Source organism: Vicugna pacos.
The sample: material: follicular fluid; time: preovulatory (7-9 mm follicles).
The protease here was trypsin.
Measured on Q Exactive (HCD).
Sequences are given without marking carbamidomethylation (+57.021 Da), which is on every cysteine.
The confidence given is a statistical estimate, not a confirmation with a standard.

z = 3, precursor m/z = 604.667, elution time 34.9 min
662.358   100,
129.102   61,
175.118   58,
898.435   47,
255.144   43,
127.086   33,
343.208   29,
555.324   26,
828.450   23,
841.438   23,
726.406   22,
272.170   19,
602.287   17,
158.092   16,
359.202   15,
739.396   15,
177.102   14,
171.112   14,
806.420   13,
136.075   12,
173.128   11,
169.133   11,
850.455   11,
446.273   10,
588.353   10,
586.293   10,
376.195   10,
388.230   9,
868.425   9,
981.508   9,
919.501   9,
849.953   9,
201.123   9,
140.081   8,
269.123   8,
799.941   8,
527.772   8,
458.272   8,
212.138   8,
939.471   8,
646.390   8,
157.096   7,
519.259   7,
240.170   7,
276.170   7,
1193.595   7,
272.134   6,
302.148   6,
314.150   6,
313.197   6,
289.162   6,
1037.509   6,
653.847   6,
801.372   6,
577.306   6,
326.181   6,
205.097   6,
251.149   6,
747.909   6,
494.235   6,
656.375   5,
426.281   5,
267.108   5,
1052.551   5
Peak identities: 175.118 y(1), 272.170 y(2), 343.208 y(3), 586.293 y(6), 898.435 y(9), 527.772 y(10)(2+), 577.306 y(11)(2+), 662.358 y(13)(2+), 726.406 y(14)(2+), 799.941 y(15)(2+), 828.450 y(16)(2+), 157.096 b(1), 158.092 y(1)-NH3, 255.144 y(2)-NH3, 326.181 y(3)-NH3, 1037.509 y(10)-NH3, 519.259 y(10)-NH3(2+), 1193.595 y(12)-NH3, 653.847 y(13)-NH3(2+), 129.102 a(1), 171.112 internal LG, 177.102 internal GF-CO, 205.097 internal GF, 276.170 internal FK, 313.197 internal GVR, 426.281 internal LGVR, 446.273 internal GFKL
Candidates:
#1 (carb)-IGFKLGVRPSQGGEAPR (0.60)
#2 IGFK(carb)LGVRPSQGGEAPR (0.30)
Protein match: Fibronectin (FN1, A0A6I9IDC7); Residues: 1113-1129; Taxon: Vicugna pacos